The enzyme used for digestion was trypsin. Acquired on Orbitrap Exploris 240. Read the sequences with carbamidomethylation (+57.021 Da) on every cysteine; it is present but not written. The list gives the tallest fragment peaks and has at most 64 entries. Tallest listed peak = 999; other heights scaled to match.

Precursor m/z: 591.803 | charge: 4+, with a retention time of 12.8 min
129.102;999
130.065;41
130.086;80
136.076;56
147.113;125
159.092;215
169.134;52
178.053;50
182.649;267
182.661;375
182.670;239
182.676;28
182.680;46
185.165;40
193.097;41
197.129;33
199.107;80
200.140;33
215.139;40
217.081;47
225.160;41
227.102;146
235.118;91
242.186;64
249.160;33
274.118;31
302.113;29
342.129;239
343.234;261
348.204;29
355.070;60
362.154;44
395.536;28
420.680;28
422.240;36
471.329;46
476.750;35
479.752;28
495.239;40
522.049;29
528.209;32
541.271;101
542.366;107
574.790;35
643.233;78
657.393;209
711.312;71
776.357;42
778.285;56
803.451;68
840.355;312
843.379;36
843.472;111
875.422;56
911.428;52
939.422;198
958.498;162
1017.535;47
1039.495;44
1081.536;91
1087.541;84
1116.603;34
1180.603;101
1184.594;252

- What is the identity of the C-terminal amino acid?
  It is lysine (K).

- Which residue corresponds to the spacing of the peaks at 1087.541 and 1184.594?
  The gap comes to 97.053. The residue that fits is proline (P), residue mass 97.053.

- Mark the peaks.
  y1-H2O at 129.102; y3 at 343.234; y10 at 1184.594; internal PED at 342.129; immonium W at 159.092; y6 at 657.393; y8 at 958.498; y1 at 147.113; y7 at 843.472; y5 at 542.366; b10 at 1180.603; b9++ at 541.271; b9 at 1081.536; y9 at 1087.541; y1-NH3 at 130.086; internal PEDWD at 643.233; internal PHLM[+15.9949]SE at 711.312; b2 at 242.186; b9-CH4SO at 1017.535; y4 at 471.329; b2-NH3 at 225.160; internal PHLM[+15.9949] at 495.239; y7++ at 422.240; b8++ at 476.750; b10-CH4SO at 1116.603; internal PEDW at 528.209; internal PHL at 348.204; y8++ at 479.752; y10+++ at 395.536

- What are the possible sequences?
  {"LKPHLM[+15.9949]SEEVPEDWDAKPVK": "95%"}

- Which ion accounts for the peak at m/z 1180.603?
  m/z 1180.603 = b10; the first 10 residues (LKPHLMSEEV), charge 1+.

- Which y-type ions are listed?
  y1, y3, y4, y5, y6, y7, y8, y9 and y10.

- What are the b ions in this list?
  b2, b8, b9 and b10.